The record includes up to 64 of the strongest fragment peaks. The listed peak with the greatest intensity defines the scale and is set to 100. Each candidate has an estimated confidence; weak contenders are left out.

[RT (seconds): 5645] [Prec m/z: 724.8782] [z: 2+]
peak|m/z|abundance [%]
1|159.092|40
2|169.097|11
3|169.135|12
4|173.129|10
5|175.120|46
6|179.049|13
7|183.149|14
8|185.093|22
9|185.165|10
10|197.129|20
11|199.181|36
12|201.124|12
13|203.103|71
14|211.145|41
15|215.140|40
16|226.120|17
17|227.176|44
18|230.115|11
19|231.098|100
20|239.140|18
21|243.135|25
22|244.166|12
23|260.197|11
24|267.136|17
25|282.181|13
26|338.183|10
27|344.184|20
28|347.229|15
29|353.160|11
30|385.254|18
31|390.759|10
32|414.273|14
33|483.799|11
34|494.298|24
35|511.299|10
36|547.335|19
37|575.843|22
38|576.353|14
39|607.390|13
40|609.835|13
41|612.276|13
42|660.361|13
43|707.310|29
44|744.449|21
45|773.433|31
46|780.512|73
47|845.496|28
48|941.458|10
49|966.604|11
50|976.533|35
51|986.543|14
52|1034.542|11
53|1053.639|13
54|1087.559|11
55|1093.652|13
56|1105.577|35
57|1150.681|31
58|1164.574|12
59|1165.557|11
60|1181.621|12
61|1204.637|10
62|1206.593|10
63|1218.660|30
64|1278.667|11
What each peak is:
ion	m/z
y2 +LK	260.20
y3 +S	347.23
y4 +F	494.30
y5 +L	607.39
y6 +H	744.45
y7 +T	845.50
y8 +M	976.53
y9 +E	1105.58
y10 +L	1218.66
y10²⁺	609.84
b2 +TE	231.10
b3 +L	344.18
y9-H2O	1087.56
a2	203.10
Peptide: TELEMTHLFSLK (confident, 99%)
Formula: C65H105N15O20S
Theoretical neutral mass: 1447.7381 Da
Precursor error: +2.6 ppm
Matched intensity: 31%
Bonds covered: 9 of 11
Source protein: Mitochondrial import receptor subunit TOM70 (A0A8R2AK54)
Residues: 516-527
Taxon: Bombyx mori
Observed mass: 1447.742 Da

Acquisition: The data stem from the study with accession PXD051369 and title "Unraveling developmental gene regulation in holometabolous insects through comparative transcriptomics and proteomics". This one is from Bombyx mori. Sample details: material: whole animal; time: pupa, day 3 post-pupation; stage: pupa. Digestion: trypsin. Instrument and fragmentation method: Orbitrap Exploris 480, HCD.